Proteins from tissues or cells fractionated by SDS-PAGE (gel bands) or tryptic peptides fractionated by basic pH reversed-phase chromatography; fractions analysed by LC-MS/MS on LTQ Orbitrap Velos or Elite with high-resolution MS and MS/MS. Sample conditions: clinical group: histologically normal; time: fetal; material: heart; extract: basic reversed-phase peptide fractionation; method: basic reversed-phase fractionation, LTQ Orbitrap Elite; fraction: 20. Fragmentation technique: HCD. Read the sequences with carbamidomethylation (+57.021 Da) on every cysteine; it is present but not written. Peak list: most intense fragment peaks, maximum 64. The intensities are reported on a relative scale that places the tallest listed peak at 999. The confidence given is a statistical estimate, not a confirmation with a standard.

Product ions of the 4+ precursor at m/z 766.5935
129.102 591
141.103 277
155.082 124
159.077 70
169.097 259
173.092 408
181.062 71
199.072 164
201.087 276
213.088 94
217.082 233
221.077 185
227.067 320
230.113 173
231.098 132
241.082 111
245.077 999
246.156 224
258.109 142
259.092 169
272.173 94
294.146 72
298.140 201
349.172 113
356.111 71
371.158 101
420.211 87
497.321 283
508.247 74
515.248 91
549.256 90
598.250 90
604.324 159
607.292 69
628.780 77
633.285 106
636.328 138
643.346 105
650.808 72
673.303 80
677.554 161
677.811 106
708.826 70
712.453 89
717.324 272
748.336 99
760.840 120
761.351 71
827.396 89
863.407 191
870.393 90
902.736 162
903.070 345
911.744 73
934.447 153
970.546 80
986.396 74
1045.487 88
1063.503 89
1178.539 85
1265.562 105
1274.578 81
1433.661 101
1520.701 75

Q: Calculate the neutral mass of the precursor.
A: The calculation (m/z − 1.00728) × 4 returns 3062.345 Da.

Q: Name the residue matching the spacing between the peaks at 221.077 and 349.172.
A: Delta = 128.095; match: lysine (K) (residue mass 128.095).

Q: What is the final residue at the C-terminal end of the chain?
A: Aspartate (D)

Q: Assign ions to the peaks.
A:
217.082 a2
221.077 y2
227.067 b2-H2O
245.077 b2
258.109 EAG internal
298.140 PAE internal
349.172 y3
371.158 PASD internal
420.211 y4
508.247 b5-H2O
549.256 y5
598.250 PAENGE internal
633.285 y12^2
708.826 y14-NH3^2
717.324 y14^2
760.840 y15^2
863.407 y8
870.393 y25^3
902.736 y26^3
903.070 y26^3 13C
934.447 y9
1045.487 y10-H2O
1063.503 y10
1178.539 y11
1265.562 y12
1433.661 y14
1520.701 y15

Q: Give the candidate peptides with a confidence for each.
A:
  EDLPAENGETKTEESPASDEAGEKEAKSD	99%